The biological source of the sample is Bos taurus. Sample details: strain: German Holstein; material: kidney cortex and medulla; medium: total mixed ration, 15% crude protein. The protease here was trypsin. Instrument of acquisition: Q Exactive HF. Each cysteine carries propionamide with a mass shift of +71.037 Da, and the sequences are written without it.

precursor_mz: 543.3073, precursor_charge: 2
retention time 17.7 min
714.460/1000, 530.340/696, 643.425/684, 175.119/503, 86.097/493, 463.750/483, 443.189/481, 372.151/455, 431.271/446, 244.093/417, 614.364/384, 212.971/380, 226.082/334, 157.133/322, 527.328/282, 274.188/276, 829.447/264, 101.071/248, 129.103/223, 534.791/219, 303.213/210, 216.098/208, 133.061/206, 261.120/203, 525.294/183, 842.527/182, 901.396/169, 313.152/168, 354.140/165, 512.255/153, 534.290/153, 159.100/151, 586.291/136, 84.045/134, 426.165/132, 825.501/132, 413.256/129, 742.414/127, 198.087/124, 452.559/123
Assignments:
mz,ion
175.119,y1 +R
303.213,y2 +K
431.271,y3 +Q
530.340,y4 +V
643.425,y5 +L
714.460,y6 +A
842.527,y7 +Q
244.093,b2 +[Formyl]-SQ
372.151,b3 +Q
443.189,b4 +A
825.501,y7-NH3
226.082,b2-H2O
354.140,b3-H2O
426.165,b4-NH3
216.098,a2
534.791,prec-NH3²⁺
84.045,immonium Q-NH3
86.097,immonium L/I
101.071,immonium Q
Assignment: [Formyl]-SQQALVQKR (prob. 90%)
Mods: formylation on the N-terminus | Molecular formula: C45H80N16O15 | Calculated mass: 1084.5989 Da | Bonds covered: 7 of 8 | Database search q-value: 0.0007